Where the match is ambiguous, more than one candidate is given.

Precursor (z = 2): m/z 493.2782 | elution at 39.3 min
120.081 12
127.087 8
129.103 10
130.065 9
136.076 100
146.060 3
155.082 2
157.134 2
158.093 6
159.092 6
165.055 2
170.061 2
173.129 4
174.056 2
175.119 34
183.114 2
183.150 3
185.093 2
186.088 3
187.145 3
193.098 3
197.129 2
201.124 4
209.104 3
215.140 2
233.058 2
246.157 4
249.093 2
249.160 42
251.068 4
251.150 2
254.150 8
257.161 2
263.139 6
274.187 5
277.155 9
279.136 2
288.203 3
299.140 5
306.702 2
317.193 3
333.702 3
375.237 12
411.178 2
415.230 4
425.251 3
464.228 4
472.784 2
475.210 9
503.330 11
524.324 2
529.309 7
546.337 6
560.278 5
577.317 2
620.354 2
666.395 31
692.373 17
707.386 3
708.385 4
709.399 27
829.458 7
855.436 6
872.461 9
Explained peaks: 175.119 [y1], 274.187 [y2], 375.237 [y3], 546.337 [y4], 709.399 [y5], 872.461 [y6], 277.155 [b2], 158.093 [y1-NH3], 257.161 [y2-NH3], 529.309 [y4-NH3], 692.373 [y5-NH3], 855.436 [y6-NH3], 249.160 [a2], 173.129 [TV-CO internal], 183.114 [TV-H2O internal], 201.124 [TV internal], 136.076 [imm Y]
Possible peptides:
1. LYYK(+43.01)TVR (good)
PTMs: carbamylation on K4
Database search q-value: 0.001
Source protein: Uncharacterized protein (PTSG_13180, F2UT78)
Residues: 590-596

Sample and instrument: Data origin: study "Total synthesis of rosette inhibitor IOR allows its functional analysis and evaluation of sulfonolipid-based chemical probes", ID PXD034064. The peptides result from digestion with trypsin.